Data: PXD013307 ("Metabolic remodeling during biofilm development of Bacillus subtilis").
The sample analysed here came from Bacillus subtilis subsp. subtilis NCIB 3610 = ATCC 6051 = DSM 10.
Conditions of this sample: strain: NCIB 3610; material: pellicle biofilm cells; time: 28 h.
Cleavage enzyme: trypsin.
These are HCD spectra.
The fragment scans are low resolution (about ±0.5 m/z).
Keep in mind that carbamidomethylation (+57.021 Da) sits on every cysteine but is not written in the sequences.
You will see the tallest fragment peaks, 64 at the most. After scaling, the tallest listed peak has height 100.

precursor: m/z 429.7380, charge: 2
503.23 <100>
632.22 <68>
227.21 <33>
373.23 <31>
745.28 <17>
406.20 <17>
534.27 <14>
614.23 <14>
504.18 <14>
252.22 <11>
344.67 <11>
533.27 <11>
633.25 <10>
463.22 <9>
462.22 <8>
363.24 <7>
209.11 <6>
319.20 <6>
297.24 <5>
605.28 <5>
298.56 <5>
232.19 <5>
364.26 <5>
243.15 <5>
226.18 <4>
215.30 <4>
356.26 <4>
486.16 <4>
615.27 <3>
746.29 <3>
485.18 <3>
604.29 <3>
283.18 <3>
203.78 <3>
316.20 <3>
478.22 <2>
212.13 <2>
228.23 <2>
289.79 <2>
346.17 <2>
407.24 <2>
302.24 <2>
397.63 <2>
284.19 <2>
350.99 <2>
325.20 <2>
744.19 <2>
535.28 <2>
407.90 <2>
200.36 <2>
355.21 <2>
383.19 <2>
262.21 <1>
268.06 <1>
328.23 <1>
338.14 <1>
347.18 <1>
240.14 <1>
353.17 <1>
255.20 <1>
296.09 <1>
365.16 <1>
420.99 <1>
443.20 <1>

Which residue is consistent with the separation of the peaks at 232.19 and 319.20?
Peak-to-peak difference 87.01; matches serine (S), residue mass 87.03.

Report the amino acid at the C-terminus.
Arginine, R.

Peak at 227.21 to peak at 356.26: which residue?
A gap of 129.05 fits glutamate (E), residue mass 129.04.

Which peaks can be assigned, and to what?
209.11 b_2-18 | 227.21 b_2 | 232.19 y_2 | 252.22 y_5^2 | 319.20 y_3 | 356.26 b_3 | 373.23 y_7^2 | 406.20 y_4 | 407.24 y_4 13C | 485.18 y_5-18 | 486.16 y_5-17 | 503.23 y_5 | 504.18 y_5 13C | 614.23 y_6-18 | 632.22 y_6 | 633.25 y_6 13C | 745.28 y_7 | 746.29 y_7 13C

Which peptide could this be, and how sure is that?
#1 LIEPSSGR 0.99

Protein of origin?
Glycine betaine/carnitine/choline transport ATP-binding protein OpuCA (opuCA, O34992), residues 51 to 58.